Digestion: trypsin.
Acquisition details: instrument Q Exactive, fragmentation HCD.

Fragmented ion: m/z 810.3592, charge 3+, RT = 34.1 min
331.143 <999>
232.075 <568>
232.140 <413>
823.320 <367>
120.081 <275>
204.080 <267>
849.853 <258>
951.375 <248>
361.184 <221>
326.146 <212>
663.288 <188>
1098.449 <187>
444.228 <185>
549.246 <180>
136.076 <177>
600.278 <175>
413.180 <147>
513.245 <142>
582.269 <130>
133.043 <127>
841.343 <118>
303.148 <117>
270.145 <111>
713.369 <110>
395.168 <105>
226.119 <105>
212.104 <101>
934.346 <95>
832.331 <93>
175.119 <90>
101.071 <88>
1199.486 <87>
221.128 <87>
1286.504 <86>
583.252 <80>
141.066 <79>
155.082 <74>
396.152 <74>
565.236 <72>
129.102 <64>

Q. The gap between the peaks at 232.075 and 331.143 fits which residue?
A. It works out to 99.068, which fits valine (V) (residue mass 99.068).

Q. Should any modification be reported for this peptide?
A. Yes, it is modified: carbamidomethylation on C1 and carbamidomethylation on C17.

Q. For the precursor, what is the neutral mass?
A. That works out to 2428.056 Da: (m/z − 1.00728) × 3.

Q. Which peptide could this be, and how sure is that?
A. C(cam)AVISSIPGGNSSTFQC(cam)NGMEGR
Chance of being right: 99%

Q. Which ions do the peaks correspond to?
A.
101.07: immonium Q
120.08: immonium F
133.04: a1
155.08: int(PG)
175.12: y1
204.08: a2
212.10: int(PGG)
232.08: b2
232.14: y2
303.15: a3
326.15: int(PGGN)
331.14: b3
361.18: y3
413.18: int(PGGNS)
444.23: b4
513.25: b5-H2O
549.25: y5
600.28: b6-H2O
663.29: y6
713.37: b7-H2O
823.32: y7
841.34: y16-NH3^2
849.85: y16^2
934.35: y8-NH3
951.38: y8
1098.45: y9
1199.49: y10

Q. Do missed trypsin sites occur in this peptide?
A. Missed sites: 0.

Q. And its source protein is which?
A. Uncharacterized protein isoform X1 (LOC106581121, A0A1S3NSH8), residues 275 to 297.

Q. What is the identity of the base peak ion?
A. The peak at m/z 331.143 is the ion b3, which here means the first 3 residues (CAV), charge 1+.